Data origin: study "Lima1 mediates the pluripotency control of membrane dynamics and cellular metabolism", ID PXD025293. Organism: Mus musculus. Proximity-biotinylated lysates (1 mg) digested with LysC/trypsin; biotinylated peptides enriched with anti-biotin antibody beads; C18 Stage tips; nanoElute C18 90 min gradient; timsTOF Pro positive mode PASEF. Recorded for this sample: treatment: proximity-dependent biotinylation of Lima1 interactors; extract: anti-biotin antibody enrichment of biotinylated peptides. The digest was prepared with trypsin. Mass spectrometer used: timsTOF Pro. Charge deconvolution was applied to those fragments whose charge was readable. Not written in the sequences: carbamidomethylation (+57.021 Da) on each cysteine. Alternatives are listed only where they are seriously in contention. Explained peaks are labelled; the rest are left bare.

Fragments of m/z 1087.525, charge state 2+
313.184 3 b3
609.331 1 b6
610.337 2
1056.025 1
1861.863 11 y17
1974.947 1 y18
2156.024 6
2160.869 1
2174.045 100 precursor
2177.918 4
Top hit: QALPAQPESLCIVEM(ox)GGTEK
ID confidence: 0.55
Neutral mass: 2173.035 Da